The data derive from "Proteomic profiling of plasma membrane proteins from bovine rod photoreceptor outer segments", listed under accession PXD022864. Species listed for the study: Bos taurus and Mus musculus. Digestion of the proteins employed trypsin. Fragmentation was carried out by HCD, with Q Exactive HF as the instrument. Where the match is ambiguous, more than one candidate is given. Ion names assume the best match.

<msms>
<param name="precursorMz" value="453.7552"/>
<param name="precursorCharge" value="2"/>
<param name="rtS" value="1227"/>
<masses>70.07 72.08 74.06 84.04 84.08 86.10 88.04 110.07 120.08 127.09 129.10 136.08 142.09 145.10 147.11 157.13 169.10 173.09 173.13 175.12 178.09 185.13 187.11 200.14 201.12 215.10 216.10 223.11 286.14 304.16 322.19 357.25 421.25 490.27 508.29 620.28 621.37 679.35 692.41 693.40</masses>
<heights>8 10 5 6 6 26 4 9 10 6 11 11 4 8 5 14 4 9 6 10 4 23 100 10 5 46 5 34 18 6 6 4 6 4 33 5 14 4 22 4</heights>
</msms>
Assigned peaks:
m/z 185.13: y1
m/z 322.19: y2
m/z 421.25: y3
m/z 508.29: y4
m/z 621.37: y5
m/z 692.41: y6
m/z 215.10: b2
m/z 286.14: b3
m/z 88.04: a1
m/z 187.11: a2
m/z 173.13: int LS-CO
m/z 201.12: int LS
m/z 72.08: imm V
m/z 86.10: imm L/I
m/z 110.07: imm H
m/z 216.10: b2 iso1
Call: DVALSVHR[+10.0083]
Conf.: very high, 99%
PTMs: a heavy SILAC label on R8; Molecular formula: C32[13C]6H65N9[15N]4O12; Theoretical neutral mass: 905.4958 Da; Matched intensity: 64%; Cleavages seen: 6 of 7; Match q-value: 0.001; Residues whose order the peaks leave open: D1-V2